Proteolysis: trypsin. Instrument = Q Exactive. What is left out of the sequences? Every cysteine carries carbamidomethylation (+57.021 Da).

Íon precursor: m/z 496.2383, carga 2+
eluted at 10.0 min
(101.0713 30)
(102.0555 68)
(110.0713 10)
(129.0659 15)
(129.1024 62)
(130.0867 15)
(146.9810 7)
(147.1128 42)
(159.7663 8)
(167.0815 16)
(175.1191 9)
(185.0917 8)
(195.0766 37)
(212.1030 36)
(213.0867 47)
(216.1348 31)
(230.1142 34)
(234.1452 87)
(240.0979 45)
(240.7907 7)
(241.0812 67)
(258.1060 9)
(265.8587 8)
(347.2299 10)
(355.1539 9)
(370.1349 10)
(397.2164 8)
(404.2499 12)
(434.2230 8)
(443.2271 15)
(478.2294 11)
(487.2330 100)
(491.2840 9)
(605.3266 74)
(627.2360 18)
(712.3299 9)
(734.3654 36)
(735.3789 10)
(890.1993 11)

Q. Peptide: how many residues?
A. Number of residues: 10.

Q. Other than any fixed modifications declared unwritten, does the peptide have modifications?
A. No modifications to list.

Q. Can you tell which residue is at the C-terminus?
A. Lysine, written K.

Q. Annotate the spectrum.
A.
y1 +K: 147.1128
y2 +S: 234.1452
y3 +L: 347.2299
y4 +G: 404.2499
y5 +S: 491.2840
y7 +GG: 605.3266
y8 +E: 734.3654
b2 +QE: 258.1060
y1-H2O: 129.1024
y1-NH3: 130.0867
y2-H2O: 216.1348
b2-H2O: 240.0979
b2-NH3: 241.0812
b7-H2O: 627.2360
a1: 101.0713
a2: 230.1142
p-H2O^2: 487.2330
immonium E: 102.0555

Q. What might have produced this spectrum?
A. QEEGGSGLSK (0.99)

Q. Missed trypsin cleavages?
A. None.

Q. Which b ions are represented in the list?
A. b2.

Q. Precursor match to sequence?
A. The m/z calculates to 496.2382, so the error is +0.2 ppm.

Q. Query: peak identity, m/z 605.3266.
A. m/z 605.3266 corresponds to y7, i.e. the last 7 residues (GGSGLSK), charge 1+.